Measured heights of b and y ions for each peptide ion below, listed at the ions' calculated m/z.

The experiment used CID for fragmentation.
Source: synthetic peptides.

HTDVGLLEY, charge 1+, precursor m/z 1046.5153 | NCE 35
311.1237	1	y_2
354.1408	5	b_3
424.2078	1	y_3
453.2092	12	b_4
510.2307	7	b_5
537.2919	1	y_4
594.3134	1	y_5
623.3148	31	b_6
693.3818	4	y_6
736.3988	56	b_7
808.4087	3	y_7
865.4414	100	b_8
909.4564	2	y_8

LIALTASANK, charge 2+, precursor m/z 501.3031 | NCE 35
147.1128	1	y_1
227.1754	25	b_2
261.1557	2	y_2
296.1585	1	y_6++
298.2125	13	b_3
332.1928	3	y_3
388.2191	1	y_8++
411.2966	12	b_4
419.2249	10	y_4
444.7611	1	y_9++
490.2620	13	y_5
512.3442	6	b_5
583.3813	8	b_6
591.3097	28	y_6
670.4134	2	b_7
704.3937	16	y_7
741.4505	2	b_8
775.4308	100	y_8
855.4935	2	b_9
888.5149	1	y_9

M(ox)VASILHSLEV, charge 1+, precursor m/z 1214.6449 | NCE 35
447.2449	1	y_4
584.3038	27	y_5
631.3484	5	b_6
697.3879	17	y_6
768.4073	34	b_7
810.4720	8	y_7
855.4393	28	b_8
897.5040	11	y_8
968.5234	47	b_9
968.5411	47	y_9
1097.5659	100	b_10

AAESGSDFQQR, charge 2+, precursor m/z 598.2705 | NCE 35
175.1190	4	y_1
272.1241	17	b_3
303.1775	30	y_2
347.1694	1	y_5++
359.1561	20	b_4
390.6854	1	y_6++
416.1776	16	b_5
419.1961	2	y_7++
431.2361	39	y_3
462.7121	8	y_8++
503.2096	9	b_6
527.2334	87	y_9++
562.7520	14	y_10++
578.3045	42	y_4
618.2366	16	b_7
693.3315	44	y_5
765.3050	18	b_8
780.3635	62	y_6
837.3849	75	y_7
893.3635	22	b_9
924.4170	100	y_8
1021.4221	15	b_10
1053.4596	13	y_9
1124.4967	1	y_10

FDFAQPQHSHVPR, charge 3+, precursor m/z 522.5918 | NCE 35
175.1190	1	y_1
186.1237	1	y_3++
254.6532	1	y_4++
263.1026	11	b_2
272.1717	2	y_2
298.1692	1	y_5++
366.6986	1	y_6++
371.2401	1	y_3
410.1711	6	b_3
430.7279	1	y_7++
479.2543	66	y_8++
481.2082	4	b_4
486.2221	1	b_8++
508.2990	1	y_4
543.2836	6	y_9++
578.8021	37	y_10++
595.3311	1	y_5
598.2676	1	b_10++
609.2667	7	b_5
647.8018	1	b_11++
652.3364	100	y_11++
696.3282	1	b_12++
709.8499	25	y_12++
732.3900	1	y_6
834.3781	1	b_7
860.4485	1	y_7
957.5013	2	y_8
971.4370	1	b_8
1058.4690	1	b_9
1085.5599	1	y_9
1303.6654	1	y_11

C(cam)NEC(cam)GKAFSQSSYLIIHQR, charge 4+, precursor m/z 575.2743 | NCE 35
175.1190	4	y_1
185.1117	1	y_4+++
220.6219	5	y_3++
222.8064	2	y_5+++
260.5011	1	y_6+++
275.0808	10	b_2
277.1639	19	y_4++
303.1775	14	y_2
314.8555	1	y_7+++
333.7059	11	y_5++
343.8662	1	y_8+++
375.1389	3	b_6++
390.2480	10	y_6++
404.1234	15	b_3
410.6575	6	b_7++
415.5630	3	y_10+++
440.2365	54	y_3
444.5737	7	y_11+++
471.7796	8	y_7++
484.1917	6	b_8++
493.5965	7	y_12+++
515.2957	23	y_8++
517.2756	10	y_13+++
527.7077	8	b_9++
553.3205	75	y_4
558.8116	57	y_9++
559.9739	22	y_14+++
564.1541	32	b_4
578.9810	4	y_15+++
591.7369	3	b_10++
621.1755	6	b_5
622.8409	26	y_10++
632.3246	68	y_16+++
635.2530	5	b_11++
665.9732	1	b_17+++
666.3569	100	y_11++
666.4045	100	y_5
675.3388	40	y_17+++
708.6594	5	b_18+++
713.3531	20	y_18+++
739.8912	22	y_12++
749.2705	11	b_6
760.3007	12	b_13++
775.4097	30	y_13++
779.4886	19	y_6
816.8427	15	b_14++
820.3076	7	b_7
839.4572	2	y_14++
867.9680	3	y_15++
873.3847	3	b_15++
929.9268	1	b_16++
942.5519	3	y_7
947.9833	1	y_16++
967.3760	6	b_8
998.4562	1	b_17++
1012.5046	1	y_17++
1029.5840	2	y_8
1062.4855	1	b_18++
1069.5260	1	y_18++
1116.6160	1	y_9
1182.4667	1	b_10
1269.4987	1	b_11
1356.5308	1	b_12

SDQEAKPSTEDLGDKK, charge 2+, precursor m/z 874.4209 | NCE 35
275.2078	5	y_2
331.1248	2	b_3
390.2347	1	y_3
422.1958	1	b_8++
447.2562	2	y_4
460.1674	6	b_4
531.2045	14	b_5
537.2409	1	b_10++
545.2748	1	y_10++
560.3402	20	y_5
594.7544	1	b_11++
609.3223	1	y_11++
644.8408	4	y_12++
651.2964	1	b_12++
659.2995	3	b_6
675.3672	6	y_6
679.8071	1	b_13++
709.3621	2	y_13++
737.3206	1	b_14++
773.3914	25	y_14++
801.3681	6	b_15++
804.4098	2	y_7
830.9048	1	y_15++
843.3843	7	b_8
905.4575	2	y_8
944.4319	3	b_9
992.4895	3	y_9
1073.4746	5	b_10
1089.5422	100	y_10
1188.5015	24	b_11
1217.6372	12	y_11
1288.6743	9	y_12
1301.5856	4	b_12
1358.6071	2	b_13
1417.7169	2	y_13
1473.6340	33	b_14
1601.7289	3	b_15